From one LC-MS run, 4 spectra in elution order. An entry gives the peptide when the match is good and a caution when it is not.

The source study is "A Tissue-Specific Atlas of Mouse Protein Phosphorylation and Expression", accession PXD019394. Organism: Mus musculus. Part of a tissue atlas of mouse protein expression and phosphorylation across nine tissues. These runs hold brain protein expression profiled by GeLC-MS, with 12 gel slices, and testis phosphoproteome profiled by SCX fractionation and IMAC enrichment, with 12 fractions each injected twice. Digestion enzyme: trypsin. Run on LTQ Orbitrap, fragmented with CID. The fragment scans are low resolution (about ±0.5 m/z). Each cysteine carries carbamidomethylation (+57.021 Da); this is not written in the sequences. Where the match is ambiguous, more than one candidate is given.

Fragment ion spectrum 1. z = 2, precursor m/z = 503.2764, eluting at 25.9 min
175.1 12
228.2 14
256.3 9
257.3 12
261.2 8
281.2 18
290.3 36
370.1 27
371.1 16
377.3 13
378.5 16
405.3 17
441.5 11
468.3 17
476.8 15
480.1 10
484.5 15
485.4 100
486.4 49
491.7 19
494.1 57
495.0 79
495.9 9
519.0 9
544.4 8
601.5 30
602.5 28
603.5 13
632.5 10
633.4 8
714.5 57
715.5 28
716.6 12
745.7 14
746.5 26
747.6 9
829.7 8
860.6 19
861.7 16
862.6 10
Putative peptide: MCLDILLK 0.80
Assignments: 601.5 -> y5; 714.5 -> y6; 405.3 -> b3; 746.5 -> b6; 377.3 -> a3; 494.1 -> precursor-H2O++; 715.5 -> y6 isotope; 747.6 -> b6 isotope

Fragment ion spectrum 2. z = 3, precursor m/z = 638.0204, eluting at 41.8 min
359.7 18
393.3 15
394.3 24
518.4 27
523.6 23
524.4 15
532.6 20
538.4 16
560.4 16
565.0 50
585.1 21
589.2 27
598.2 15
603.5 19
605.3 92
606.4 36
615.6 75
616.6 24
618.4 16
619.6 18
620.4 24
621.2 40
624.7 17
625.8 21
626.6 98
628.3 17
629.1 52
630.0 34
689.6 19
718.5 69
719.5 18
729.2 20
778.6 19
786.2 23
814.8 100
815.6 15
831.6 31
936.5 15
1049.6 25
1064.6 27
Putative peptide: unknown

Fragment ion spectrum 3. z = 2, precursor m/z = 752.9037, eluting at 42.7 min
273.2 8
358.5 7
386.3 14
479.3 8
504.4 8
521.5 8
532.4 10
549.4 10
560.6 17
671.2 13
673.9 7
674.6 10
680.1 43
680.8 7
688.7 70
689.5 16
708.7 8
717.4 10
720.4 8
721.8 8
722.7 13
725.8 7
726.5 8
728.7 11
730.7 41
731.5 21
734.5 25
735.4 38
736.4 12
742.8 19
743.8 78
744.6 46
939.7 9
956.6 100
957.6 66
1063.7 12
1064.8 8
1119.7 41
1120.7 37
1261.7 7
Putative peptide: SANIYPNFRPTPK 0.55
Assignments: 956.6 -> y8; 1119.7 -> y9; 560.6 -> y9++; 673.9 -> y11++; 273.2 -> b3; 386.3 -> b4; 549.4 -> b5; 1063.7 -> b9; 1261.7 -> b11; 680.1 -> b12++; 532.4 -> b5-NH3; 358.5 -> a4; 521.5 -> a5; 743.8 -> precursor-H2O++; 957.6 -> y8 isotope; 1064.8 -> b9 isotope

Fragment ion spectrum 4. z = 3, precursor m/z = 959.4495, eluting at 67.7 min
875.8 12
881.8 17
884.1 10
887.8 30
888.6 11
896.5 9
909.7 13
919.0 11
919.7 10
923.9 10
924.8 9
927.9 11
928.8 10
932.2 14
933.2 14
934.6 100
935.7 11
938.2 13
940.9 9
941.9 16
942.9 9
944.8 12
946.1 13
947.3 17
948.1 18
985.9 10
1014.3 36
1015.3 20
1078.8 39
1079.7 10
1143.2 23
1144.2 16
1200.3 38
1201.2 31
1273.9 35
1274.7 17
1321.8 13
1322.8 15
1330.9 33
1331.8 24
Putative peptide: none found